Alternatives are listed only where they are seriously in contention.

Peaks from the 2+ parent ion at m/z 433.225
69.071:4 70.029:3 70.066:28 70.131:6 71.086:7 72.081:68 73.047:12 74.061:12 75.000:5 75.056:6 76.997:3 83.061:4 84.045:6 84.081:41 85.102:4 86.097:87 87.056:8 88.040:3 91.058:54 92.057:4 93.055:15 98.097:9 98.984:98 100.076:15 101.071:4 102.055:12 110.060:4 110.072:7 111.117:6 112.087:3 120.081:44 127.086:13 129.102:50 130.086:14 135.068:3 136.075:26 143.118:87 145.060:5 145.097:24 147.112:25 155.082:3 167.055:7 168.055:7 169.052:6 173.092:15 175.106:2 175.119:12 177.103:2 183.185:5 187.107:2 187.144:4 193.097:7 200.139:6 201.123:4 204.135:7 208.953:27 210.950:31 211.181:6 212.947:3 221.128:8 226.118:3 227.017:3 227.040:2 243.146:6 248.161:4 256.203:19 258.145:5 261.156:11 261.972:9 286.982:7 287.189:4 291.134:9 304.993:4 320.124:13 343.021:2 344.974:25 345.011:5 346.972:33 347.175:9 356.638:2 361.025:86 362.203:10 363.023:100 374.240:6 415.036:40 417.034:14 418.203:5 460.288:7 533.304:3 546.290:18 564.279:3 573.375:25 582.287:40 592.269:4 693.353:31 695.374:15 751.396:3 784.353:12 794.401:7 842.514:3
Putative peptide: ATFD(cam)LNK 0.75
Measured neutral mass: 864.435 Da
Annotated peaks:
74.061 T immonium
84.081 K-17 immonium
86.097 L/I immonium
87.056 N immonium
120.081 F immonium
129.102 y1-18
130.086 y1-17
145.097 a2
147.112 y1
155.082 b2-18
173.092 b2
243.146 y2-18
261.156 y2
374.240 y3
546.290 y4
693.353 y5
794.401 y6

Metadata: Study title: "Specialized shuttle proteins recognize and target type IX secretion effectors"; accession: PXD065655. Sample from Flavobacterium johnsoniae. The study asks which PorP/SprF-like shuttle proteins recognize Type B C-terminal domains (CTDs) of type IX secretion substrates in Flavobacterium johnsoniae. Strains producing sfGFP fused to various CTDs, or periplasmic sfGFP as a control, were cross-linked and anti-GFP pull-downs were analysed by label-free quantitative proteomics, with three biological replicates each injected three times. The sample: strain: CJ1827 (streptomycin-resistant derivative of ATCC 17061); material: cell lysate; medium: Casitone Yeast Extract (CYE); extract: anti-GFP co-immunoprecipitation after DSSO cross-linking. Proteins were subjected to digestion with trypsin. Acquisition instrument: Q Exactive Plus. Fragment peaks have been charge-reduced to 1+ wherever their charge could be determined.